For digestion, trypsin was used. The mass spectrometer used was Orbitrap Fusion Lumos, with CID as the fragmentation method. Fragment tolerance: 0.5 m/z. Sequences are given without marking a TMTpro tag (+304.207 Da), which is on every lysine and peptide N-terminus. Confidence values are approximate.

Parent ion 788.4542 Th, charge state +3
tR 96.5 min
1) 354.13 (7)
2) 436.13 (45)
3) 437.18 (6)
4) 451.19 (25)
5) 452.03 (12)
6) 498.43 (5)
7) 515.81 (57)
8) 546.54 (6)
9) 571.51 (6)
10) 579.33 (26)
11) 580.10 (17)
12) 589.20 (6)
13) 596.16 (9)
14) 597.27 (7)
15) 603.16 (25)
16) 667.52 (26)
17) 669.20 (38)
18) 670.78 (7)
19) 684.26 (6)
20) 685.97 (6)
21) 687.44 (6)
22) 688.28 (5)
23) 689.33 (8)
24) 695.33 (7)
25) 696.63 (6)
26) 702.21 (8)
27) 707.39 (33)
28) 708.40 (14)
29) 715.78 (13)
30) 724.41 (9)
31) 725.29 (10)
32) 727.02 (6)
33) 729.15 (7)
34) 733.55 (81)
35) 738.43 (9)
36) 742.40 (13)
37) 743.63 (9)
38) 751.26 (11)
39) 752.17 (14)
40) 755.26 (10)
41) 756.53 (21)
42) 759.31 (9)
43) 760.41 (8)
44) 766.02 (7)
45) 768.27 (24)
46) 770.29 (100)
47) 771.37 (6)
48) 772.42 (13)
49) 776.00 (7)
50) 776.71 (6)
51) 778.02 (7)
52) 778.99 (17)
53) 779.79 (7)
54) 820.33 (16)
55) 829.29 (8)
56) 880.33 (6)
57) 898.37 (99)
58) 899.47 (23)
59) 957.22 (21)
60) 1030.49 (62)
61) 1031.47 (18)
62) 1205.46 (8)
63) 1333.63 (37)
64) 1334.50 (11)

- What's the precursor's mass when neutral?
  2362.341 Da, which is the difference m/z − 1.00728 multiplied by 3.

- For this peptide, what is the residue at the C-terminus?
  Lysine, symbol K.

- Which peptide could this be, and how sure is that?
  STEEFPPLQPILQQK
Conf.: 0.99

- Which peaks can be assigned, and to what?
  354.13,y3²⁺
451.19,y1
515.81,y6²⁺
579.33,y2
603.16,b8²⁺
667.52,b9²⁺
689.33,y3-H2O
707.39,y3
708.40,y3+i
715.78,b10²⁺
733.55,y10²⁺
751.26,b4
772.42,b11²⁺
829.29,b12²⁺
880.33,b5-H2O
898.37,b5
899.47,b5+i
957.22,b14²⁺
1030.49,y6
1031.47,y6+i
1205.46,b8
1333.63,b9
1334.50,b9+i

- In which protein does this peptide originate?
  Integrin alpha-4 (ITGA4, P13612), residues 592 to 606.